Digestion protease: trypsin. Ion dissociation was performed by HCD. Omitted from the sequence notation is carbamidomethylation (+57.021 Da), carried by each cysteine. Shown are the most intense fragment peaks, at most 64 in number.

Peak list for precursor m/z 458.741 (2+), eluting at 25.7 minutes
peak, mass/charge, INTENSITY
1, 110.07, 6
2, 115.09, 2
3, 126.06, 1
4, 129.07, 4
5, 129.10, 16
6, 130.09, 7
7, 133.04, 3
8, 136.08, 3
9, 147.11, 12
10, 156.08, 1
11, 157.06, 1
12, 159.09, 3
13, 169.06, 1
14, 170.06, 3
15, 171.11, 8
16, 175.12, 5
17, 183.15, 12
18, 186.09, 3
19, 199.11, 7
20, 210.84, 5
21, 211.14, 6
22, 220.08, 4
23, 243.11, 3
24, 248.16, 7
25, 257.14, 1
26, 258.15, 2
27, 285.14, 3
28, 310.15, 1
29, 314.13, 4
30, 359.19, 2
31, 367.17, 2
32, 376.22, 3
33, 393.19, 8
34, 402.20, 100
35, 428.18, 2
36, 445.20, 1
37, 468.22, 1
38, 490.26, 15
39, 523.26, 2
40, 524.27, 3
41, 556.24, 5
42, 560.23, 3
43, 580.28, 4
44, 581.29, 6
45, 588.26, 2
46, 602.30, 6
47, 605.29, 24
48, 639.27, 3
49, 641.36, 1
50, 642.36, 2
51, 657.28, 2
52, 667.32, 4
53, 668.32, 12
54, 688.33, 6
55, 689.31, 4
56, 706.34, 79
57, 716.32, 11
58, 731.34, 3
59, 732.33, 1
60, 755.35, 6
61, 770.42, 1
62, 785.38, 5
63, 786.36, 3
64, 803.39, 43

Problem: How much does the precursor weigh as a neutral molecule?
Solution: The expression (m/z − 1.00728) × 2 evaluates to 915.467 Da.

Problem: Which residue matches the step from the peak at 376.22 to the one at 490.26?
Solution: The gap equals 114.04 and corresponds to asparagine (N), which has a residue mass of 114.04.

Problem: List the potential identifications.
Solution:
- LPTDNQTK | firm

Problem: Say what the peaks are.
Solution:
129.10 y1-H2O+
130.09 y1-NH3+
147.11 y1+
171.11 int PT-CO
183.15 a2+
199.11 int PT
211.14 b2+
243.11 int NQ
248.16 y2+
314.13 int PTD
359.19 y3-NH3+
376.22 y3+
393.19 y7-H2O++
402.20 y7++
428.18 int PTDN
490.26 y4+
556.24 int PTDNQ
588.26 y5-NH3+
605.29 y5+
657.28 int PTDNQT
688.33 y6-H2O+
689.31 y6-NH3+
706.34 y6+
785.38 y7-H2O+
786.36 y7-NH3+
803.39 y7+

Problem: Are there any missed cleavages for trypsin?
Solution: No, none.